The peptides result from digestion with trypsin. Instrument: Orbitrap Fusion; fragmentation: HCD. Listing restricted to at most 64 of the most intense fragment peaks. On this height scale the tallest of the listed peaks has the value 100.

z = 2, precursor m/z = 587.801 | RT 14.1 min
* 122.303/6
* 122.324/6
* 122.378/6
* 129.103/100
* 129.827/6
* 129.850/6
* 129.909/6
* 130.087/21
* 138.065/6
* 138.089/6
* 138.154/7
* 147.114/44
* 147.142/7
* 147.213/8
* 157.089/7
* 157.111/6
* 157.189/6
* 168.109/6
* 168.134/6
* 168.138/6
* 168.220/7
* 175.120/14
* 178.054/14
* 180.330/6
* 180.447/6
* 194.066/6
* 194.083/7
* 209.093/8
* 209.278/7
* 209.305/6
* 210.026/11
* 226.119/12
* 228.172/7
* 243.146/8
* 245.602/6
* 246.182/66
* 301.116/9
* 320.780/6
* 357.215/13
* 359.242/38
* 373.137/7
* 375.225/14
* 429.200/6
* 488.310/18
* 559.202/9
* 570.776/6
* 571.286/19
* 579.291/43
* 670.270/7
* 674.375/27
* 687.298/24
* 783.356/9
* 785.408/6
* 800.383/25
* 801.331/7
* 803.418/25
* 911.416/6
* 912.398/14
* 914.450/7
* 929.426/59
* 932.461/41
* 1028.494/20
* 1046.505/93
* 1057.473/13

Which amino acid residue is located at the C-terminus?
Lysine (K).

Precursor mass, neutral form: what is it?
1173.587 Da, from (m/z − 1.00728) × 2.

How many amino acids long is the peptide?
It has 10 residues.

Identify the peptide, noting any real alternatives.
KNEEGEIEVK
Reliability: almost certain

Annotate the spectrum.
y1-H2O = 129.103, y9 = 1046.505, y2 = 246.182, b8 = 929.426, y1 = 147.114, p-NH3 2+ = 579.291, y8 = 932.461, y6 = 674.375, b7 = 800.383, y7 = 803.418, b6 = 687.298, y1-NH3 = 130.087, b9 = 1028.494, y4 = 488.310, y3 = 375.225, b8-NH3 = 912.398, y3-H2O = 357.215, b2-NH3 = 226.119, b7-NH3 = 783.356, b2 = 243.146, b6-NH3 = 670.270, y8-H2O = 914.450, internal NEE = 373.137, y2-H2O = 228.172, y7-H2O = 785.408, b8-H2O = 911.416, internal EGEI = 429.200

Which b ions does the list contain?
b2, b6, b7, b8 and b9.

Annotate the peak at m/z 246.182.
m/z: 246.182 | Ion: y2 | Description: the last 2 residues (VK), charge 1+

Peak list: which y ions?
y1, y2, y3, y4, y6, y7, y8 and y9.

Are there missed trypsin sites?
Count: 1. Location: after K1.